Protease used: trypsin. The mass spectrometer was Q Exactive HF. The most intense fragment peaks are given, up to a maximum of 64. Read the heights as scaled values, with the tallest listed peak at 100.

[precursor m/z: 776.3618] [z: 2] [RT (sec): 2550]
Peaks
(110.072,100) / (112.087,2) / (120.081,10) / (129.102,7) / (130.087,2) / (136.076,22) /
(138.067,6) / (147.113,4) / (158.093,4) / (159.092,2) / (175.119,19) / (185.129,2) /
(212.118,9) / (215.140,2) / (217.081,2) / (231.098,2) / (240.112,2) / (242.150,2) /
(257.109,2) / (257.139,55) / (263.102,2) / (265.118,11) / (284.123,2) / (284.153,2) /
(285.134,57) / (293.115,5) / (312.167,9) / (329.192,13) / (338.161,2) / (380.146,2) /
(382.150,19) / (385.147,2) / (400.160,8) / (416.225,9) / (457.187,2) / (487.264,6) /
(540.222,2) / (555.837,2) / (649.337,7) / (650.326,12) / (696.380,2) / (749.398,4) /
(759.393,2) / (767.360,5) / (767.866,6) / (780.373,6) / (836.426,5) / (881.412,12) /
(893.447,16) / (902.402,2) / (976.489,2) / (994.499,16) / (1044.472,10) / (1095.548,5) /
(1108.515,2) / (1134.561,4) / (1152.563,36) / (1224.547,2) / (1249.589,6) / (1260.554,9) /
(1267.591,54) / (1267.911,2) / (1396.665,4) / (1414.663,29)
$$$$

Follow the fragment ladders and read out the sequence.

The precursor appears at m/z 776.3618 with charge 2+; its neutral mass is 1550.709 Da.

y series, reading in from the C-terminus, initial value water plus a proton (19.018):
y1 175.119: +156.101 = R
y3 329.192: +154.073 = tentatively G + P, order unknown
y4 416.225: +87.033 = S
y5 487.264: +71.039 = A
y6 650.326: +163.062 = Y
y7 749.398: +99.072 = V
y8 836.426: +87.028 = S
y9 893.447: +57.021 = G
y10 994.499: +101.052 = T
y11 1095.548: +101.049 = T
y12 1152.563: +57.015 = G
y13 1267.591: +115.028 = D
y14 1414.663: +147.072 = F
Whole peptide (MH+) minus the last y ion: 137.05 = H

b series | from N-terminus | start H+ (1.007):
b2 285.134: +284.127 = tentatively F + H, order unknown
b3 400.160: +115.026 = D
b4 457.187: +57.027 = G
b ion 902.402: +445.215 = a gap of unknown composition

Reading, N- to C-terminus: HFDGTTGSVYAS(154.073 Da)R (unresolved stretches are given as masses).

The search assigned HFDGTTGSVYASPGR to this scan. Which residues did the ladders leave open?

- PG: calculated 154.074, observed 154.073
Calculated mass 1550.711 Da; observed 1550.709 Da.

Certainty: firm
Fragment matches:
* 110.07 = imm H
* 112.09 = imm R-NH3
* 120.08 = imm F
* 136.08 = imm Y
* 158.09 = y1-NH3
* 175.12 = y1
* 257.14 = a2
* 263.10 = int(FD)
* 285.13 = b2
* 312.17 = y3-NH3
* 329.19 = y3
* 382.15 = b3-H2O
* 400.16 = b3
* 416.23 = y4
* 457.19 = b4
* 487.26 = y5
* 540.22 = b5-H2O
* 650.33 = y6
* 749.40 = y7
* 767.36 = parent-H2O++
* 767.87 = parent-H2O++ iso1
* 836.43 = y8
* 893.45 = y9
* 902.40 = b9
* 976.49 = y10-H2O
* 994.50 = y10
* 1095.55 = y11
* 1134.56 = y12-H2O
* 1152.56 = y12
* 1249.59 = y13-H2O
* 1267.59 = y13
* 1396.67 = y14-H2O
* 1414.66 = y14
Probable co-eluting peptide: YESEYTMTTANSR/2 at m/z 776.83, with b2 293.12, b3 380.15, y7 780.37, y8 881.41, y9 1044.47, y11 1260.55